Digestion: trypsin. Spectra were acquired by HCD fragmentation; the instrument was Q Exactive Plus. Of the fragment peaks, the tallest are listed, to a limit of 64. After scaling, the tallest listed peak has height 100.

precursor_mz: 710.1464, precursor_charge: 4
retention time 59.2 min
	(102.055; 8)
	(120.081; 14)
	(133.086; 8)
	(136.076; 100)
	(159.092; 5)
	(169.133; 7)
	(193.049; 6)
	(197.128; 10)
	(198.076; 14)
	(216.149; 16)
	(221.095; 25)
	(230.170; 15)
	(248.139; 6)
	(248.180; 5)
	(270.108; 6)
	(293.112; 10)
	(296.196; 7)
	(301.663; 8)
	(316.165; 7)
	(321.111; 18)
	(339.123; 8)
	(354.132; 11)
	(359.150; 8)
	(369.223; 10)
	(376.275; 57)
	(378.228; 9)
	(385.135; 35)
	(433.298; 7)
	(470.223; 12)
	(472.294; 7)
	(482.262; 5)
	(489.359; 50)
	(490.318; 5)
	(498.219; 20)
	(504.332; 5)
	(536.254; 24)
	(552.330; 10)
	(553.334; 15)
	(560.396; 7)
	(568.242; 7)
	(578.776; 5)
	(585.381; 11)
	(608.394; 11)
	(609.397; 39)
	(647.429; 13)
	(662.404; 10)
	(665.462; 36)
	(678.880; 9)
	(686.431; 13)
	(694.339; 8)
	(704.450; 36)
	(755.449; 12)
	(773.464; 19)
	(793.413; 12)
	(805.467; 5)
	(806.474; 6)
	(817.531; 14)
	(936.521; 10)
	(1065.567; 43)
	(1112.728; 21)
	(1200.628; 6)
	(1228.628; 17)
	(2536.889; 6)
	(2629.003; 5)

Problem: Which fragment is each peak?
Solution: {"376.275": "y1 +K[TMT6plex]", "489.359": "y2 +L", "560.396": "y3 +A", "647.429": "y4 +S", "704.450": "y5 +G", "817.531": "y6 +L", "1112.728": "y9 +PVV", "805.467": "y14++", "472.294": "b2 +[TMT6plex]-EL", "585.381": "b3 +L", "686.431": "b4 +T", "773.464": "b5 +S", "936.521": "b6 +Y", "1065.567": "b7 +E", "1228.628": "b8 +Y", "662.404": "y11-NH3++", "755.449": "b5-H2O", "1200.628": "a8", "169.133": "int. PV-CO", "197.128": "int. PV", "270.108": "int. PGD", "293.112": "int. YE", "296.196": "int. PVV", "385.135": "int. PGDD", "498.219": "int. PGDDI", "553.334": "int. PVVLGS", "102.055": "imm. E", "136.076": "imm. Y", "230.170": "cleaved tag"}

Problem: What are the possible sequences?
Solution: [TMT6plex]-ELLTSYEYPGDDIPVVLGSALK[TMT6plex]
How sure: 99%